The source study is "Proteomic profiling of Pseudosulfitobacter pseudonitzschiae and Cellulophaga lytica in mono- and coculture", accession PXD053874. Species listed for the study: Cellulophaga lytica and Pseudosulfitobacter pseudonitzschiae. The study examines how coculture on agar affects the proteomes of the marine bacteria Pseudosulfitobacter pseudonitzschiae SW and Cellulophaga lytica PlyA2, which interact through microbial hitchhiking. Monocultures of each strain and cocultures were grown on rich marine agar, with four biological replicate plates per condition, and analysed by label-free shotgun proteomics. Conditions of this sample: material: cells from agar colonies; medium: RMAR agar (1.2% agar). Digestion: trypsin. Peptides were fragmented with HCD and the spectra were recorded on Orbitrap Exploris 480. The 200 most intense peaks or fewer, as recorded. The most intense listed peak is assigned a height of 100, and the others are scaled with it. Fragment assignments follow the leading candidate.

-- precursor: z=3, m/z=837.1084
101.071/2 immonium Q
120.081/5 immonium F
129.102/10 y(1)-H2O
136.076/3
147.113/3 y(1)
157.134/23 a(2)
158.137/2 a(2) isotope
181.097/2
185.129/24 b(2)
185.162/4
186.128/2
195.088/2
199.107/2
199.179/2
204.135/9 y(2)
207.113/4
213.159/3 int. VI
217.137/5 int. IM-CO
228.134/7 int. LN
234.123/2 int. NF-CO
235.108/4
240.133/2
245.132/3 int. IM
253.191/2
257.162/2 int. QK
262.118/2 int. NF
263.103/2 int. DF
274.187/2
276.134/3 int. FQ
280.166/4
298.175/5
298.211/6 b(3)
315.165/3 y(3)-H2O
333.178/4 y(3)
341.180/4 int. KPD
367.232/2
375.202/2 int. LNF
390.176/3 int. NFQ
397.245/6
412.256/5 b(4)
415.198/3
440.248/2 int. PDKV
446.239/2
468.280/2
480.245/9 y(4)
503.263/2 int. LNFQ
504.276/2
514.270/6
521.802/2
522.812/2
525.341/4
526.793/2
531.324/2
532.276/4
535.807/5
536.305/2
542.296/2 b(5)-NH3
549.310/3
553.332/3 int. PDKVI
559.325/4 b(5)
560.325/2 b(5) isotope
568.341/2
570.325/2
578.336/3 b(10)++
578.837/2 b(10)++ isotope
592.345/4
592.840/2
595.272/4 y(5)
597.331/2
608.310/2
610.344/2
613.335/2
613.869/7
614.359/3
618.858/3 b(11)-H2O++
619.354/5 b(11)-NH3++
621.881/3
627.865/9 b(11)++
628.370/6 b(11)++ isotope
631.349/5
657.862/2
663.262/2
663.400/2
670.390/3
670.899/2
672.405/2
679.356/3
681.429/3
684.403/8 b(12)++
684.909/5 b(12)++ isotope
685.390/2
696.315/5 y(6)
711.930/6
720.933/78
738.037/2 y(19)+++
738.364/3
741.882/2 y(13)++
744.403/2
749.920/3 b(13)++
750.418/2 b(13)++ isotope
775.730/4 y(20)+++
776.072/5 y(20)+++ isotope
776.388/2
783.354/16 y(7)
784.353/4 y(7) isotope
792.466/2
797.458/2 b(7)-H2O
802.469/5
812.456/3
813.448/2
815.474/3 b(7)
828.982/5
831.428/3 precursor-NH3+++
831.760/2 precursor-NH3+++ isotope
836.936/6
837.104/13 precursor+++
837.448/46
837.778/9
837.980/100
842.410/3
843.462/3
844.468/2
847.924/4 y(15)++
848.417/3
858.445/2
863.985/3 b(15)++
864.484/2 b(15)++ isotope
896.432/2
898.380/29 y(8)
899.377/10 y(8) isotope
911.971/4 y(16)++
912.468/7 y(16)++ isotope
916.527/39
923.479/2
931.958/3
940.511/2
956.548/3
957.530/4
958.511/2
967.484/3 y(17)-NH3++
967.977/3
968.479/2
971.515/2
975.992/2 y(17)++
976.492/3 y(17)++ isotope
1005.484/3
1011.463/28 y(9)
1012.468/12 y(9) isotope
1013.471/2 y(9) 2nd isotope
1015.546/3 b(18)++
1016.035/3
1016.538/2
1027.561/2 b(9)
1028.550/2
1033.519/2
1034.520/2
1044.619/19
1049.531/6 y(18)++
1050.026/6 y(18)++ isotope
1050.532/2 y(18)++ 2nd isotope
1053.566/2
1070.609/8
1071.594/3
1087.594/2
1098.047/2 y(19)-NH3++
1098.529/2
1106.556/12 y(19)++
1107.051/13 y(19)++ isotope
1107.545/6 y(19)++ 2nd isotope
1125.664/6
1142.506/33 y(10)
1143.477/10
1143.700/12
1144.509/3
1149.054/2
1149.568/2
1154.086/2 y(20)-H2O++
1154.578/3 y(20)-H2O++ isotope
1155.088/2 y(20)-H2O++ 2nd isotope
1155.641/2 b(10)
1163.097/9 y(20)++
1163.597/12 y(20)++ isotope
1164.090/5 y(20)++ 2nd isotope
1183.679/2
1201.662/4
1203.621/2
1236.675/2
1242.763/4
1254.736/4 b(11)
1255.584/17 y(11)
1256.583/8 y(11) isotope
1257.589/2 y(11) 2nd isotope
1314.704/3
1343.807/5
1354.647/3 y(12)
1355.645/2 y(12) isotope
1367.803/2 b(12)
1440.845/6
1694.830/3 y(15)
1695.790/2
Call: ALLNFQKPDKVIMIDSTDFEGK
Probability correct: 99%
Elemental formula: C113H181N27O35S
Calculated monoisotopic mass: 2508.2934 Da
Error: +4.0 ppm
Explained intensity: 47%
Bonds covered: 19 of 21
From protein: DNA-directed RNA polymerase subunit alpha (rpoA, F0RF18)
Taxon: Cellulophaga lytica
Stretches of unproven order: A1-L2, P8-D9
Probable second peptide in the scan: AYPTVVKPVFEVIGR (2+), giving 235.108 is b(2), 532.276 is b(5), 631.349 is b(6), 916.527 is y(8), 1044.619 is y(9), 1242.763 is y(11), 1343.807 is y(12)